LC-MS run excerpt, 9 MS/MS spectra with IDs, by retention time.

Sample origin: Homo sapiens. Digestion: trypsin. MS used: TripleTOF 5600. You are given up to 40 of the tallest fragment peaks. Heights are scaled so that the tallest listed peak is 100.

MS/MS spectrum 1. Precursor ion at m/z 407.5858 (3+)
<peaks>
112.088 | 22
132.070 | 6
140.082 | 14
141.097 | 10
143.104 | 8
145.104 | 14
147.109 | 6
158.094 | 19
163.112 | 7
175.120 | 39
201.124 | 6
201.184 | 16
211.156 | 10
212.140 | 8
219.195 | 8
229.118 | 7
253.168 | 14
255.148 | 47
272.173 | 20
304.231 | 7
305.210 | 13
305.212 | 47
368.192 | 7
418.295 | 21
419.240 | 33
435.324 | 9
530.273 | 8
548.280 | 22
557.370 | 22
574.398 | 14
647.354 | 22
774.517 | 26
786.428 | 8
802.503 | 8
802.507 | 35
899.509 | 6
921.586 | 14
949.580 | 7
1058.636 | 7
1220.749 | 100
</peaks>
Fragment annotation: 175.120 y1 | 272.173 y2 | 419.240 y3 | 548.280 y4 | 647.354 y5 | 418.295 b1 | 574.398 b2 | 802.507 b4 | 949.580 b5 | 158.094 y1-NH3 | 255.148 y2-NH3 | 530.273 y4-H2O | 786.428 y6-NH3 | 557.370 b2-NH3 | 774.517 a4 | 921.586 a5 | 1220.749 precursor | 201.124 int VE-CO | 229.118 int VE | 112.088 R-NH3 immonium | 305.212 cleaved tag
Best hit: (+304.21)-LRVEFPR
Probability: 0.99
Other candidates: none in contention
Elemental formula: C49[13C]7H93N16[15N]O13 | Mass error: +1.0 ppm | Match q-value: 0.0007 | Order not fixed by the main ion series: none

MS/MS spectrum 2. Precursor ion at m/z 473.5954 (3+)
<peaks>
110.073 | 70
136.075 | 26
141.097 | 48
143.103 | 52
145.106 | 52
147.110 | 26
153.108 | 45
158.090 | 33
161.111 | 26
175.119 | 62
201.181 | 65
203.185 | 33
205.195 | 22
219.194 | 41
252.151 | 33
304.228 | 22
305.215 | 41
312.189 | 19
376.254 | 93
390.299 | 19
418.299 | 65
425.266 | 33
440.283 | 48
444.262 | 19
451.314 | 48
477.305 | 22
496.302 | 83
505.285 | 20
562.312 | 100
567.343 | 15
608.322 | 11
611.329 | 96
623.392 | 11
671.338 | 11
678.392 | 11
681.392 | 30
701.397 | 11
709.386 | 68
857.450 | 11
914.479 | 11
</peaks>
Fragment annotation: 175.119 y1 | 425.266 y3 | 496.302 y4 | 611.329 y5 | 857.450 y7 | 914.479 y8 | 376.254 b1 | 505.285 b2 | 562.312 b3 | 709.386 b4 | 158.090 y1-NH3 | 477.305 a2 | 681.392 a4 | 110.073 H immonium | 305.215 cleaved tag
Best hit: (+304.21)-AEGFVDALHR
Probability: 0.99
Other candidates: none in contention
Elemental formula: C56[13C]7H99N18[15N]O18 | Mass error: +1.6 ppm | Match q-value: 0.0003 | Order not fixed by the main ion series: L8-H9

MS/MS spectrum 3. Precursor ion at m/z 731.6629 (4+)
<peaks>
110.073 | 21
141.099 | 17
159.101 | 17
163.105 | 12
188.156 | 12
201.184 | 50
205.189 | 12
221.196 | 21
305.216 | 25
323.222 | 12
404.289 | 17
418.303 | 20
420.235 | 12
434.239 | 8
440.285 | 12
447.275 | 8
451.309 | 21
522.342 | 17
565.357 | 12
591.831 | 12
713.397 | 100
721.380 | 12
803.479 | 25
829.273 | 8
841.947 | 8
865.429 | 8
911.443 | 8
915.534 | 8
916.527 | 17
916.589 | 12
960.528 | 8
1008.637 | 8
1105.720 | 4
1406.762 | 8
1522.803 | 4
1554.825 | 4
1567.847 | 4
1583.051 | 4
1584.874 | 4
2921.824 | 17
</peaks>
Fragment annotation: 451.309 y1 | 420.235 b1 | 916.527 b6 | 591.831 b8^2 | 721.380 b10^2 | 1554.825 b11 | 841.947 b12^2 | 110.073 H immonium
Best hit: (+304.21)-DGNVLLHEMQIQHPTASLIAK(+304.21)
Probability: 0.90
Other candidates: none in contention
Elemental formula: C115[13C]14H215N35[15N]2O37S | Mass error: +0.5 ppm | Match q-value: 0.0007 | Order not fixed by the main ion series: G2-L6, H7-E8, M9-Q10, H13-A20

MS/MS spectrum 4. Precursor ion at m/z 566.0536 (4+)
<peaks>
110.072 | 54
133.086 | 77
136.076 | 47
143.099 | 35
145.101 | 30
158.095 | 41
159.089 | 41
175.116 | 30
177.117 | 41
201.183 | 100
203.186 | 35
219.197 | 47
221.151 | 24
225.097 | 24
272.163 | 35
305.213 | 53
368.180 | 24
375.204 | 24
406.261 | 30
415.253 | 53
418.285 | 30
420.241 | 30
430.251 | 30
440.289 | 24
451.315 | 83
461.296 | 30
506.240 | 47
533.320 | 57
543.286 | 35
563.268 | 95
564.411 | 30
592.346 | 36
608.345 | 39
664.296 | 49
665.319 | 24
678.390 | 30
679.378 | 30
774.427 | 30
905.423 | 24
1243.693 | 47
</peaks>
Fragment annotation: 175.116 y1 | 375.204 y3 | 506.240 y4 | 563.268 y5 | 664.296 y6 | 461.296 b2 | 592.346 b3 | 1243.693 b9 | 158.095 y1-NH3 | 272.163 int GIT | 110.072 H immonium | 305.213 cleaved tag
Best hit: (+304.21)-GVMISHSNIIAGITGMAER
Probability: 0.90
Other candidates: none in contention
Elemental formula: C89[13C]7H165N28[15N]O29S2 | Mass error: -5.4 ppm | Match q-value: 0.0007 | Order not fixed by the main ion series: G1-V2, I4-I9, I10-I13, A17-E18

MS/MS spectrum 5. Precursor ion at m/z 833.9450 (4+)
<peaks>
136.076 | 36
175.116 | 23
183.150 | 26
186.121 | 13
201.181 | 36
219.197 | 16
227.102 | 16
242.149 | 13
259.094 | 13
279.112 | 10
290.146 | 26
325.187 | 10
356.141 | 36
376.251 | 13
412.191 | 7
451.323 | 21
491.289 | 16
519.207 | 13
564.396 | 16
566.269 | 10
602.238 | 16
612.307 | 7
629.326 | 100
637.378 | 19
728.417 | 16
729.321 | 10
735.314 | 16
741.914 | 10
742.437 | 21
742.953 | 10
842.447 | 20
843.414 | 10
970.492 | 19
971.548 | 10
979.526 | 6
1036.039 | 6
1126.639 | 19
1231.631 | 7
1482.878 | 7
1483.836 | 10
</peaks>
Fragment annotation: 175.116 y1 | 290.146 y2 | 629.326 y5 | 842.447 y7 | 970.492 y8 | 637.378 b5^2 | 742.437 b7^2 | 612.307 y5-NH3 | 519.207 int PEEY | 136.076 Y immonium
Best hit: (+304.21)-EK(+304.21)PYFPIPEEYTFIQNVPLEDR
Probability: 0.90
Other candidates: none in contention
Elemental formula: C142[13C]14H234N34[15N]2O44 | Mass error: -2.4 ppm | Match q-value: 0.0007 | Order not fixed by the main ion series: E1-F5, P6-I7, P8-I14, N16-V17, P18-E20

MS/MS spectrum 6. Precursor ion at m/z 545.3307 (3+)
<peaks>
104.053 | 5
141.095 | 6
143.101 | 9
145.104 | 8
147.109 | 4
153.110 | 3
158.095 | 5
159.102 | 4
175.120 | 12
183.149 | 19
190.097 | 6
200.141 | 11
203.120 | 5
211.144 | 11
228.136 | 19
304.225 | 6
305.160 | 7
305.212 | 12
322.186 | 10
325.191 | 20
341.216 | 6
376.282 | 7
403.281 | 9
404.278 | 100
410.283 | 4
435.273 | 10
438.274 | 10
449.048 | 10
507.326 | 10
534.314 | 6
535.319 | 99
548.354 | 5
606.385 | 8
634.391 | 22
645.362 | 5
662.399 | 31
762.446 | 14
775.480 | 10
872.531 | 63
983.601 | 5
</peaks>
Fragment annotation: 175.120 y1 | 322.186 y2 | 435.273 y3 | 548.354 y4 | 662.399 y5 | 775.480 y6 | 872.531 y7 | 404.278 b1 | 535.319 b2 | 634.391 b3 | 762.446 b4 | 158.095 y1-NH3 | 305.160 y2-NH3 | 645.362 y5-NH3 | 376.282 a1 | 507.326 a2 | 606.385 a3 | 183.149 int PI-CO | 211.144 int PI | 228.136 int VQ | 341.216 int INL | 104.053 M immonium | 305.212 cleaved tag
Best hit: (+304.21)-VMVQPINLIFR
Probability: 0.99
Other candidates: none in contention
Elemental formula: C69[13C]7H128N19[15N]O17S | Mass error: +0.6 ppm | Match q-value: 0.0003 | Order not fixed by the main ion series: none

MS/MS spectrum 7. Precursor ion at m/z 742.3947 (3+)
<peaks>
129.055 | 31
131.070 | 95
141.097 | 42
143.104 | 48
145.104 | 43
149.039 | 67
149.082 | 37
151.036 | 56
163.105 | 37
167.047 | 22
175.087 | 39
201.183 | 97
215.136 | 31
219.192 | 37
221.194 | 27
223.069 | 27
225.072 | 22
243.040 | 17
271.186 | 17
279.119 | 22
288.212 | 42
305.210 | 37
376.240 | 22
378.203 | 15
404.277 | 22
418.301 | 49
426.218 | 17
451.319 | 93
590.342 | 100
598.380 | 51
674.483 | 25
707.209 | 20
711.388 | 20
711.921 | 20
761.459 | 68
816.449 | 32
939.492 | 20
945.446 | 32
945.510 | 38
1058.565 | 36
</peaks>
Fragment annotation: 451.319 y1 | 598.380 y2 | 761.459 y3 | 418.301 b1 | 590.342 b3 | 816.449 b5 | 1058.565 b7
Best hit: (+304.21)-LGDPEELMFQYFK(+304.21)
Probability: 0.99
Other candidates: none in contention
Elemental formula: C90[13C]14H157N21[15N]2O28S | Mass error: -3.4 ppm | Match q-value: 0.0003 | Order not fixed by the main ion series: G2-D3, P4-E5, E6-L7, M8-Q10

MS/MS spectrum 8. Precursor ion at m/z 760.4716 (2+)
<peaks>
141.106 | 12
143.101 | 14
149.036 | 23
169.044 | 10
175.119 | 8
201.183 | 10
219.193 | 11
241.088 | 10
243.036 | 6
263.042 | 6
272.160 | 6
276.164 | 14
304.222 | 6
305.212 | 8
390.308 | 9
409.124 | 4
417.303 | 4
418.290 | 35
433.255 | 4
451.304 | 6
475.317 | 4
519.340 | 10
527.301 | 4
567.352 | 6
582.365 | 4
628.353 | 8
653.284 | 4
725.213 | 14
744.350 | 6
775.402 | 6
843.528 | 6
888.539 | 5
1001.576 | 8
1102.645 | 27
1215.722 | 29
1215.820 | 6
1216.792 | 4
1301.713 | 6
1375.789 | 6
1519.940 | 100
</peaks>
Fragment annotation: 175.119 y1 | 276.164 y2 | 1001.576 y9 | 1102.645 y10 | 418.290 b1 | 519.340 b2 | 390.308 a1 | 272.160 int LSA | 305.212 cleaved tag
Best hit: (+304.21)-ITLLSALVETR
Probability: 0.90
Other candidates: none in contention
Elemental formula: C61[13C]7H122N17[15N]O20 | Mass error: -0.1 ppm | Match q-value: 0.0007 | Order not fixed by the main ion series: L3-E9

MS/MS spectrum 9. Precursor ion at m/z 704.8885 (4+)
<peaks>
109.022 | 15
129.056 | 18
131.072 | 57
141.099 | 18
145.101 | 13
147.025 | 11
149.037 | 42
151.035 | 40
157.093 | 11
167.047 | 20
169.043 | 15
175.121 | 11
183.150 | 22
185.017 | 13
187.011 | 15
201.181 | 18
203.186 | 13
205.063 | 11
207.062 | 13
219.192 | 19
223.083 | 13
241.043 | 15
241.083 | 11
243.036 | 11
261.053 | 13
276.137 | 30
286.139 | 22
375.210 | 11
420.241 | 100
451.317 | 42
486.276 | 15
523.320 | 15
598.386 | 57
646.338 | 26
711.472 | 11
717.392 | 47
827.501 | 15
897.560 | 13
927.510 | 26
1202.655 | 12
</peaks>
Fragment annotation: 451.317 y1 | 598.386 y2 | 711.472 y3 | 420.241 b1 | 646.338 b3 | 927.510 b6 | 286.139 int VAD
Best hit: (+304.21)-DPEAPIFQVADYGIVADLFK(+304.21)
Probability: 0.90
Other candidates: none in contention
Elemental formula: C118[13C]14H202N28[15N]2O37 | Mass error: -0.3 ppm | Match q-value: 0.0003 | Order not fixed by the main ion series: P2-E3, A4-I6, F7-D17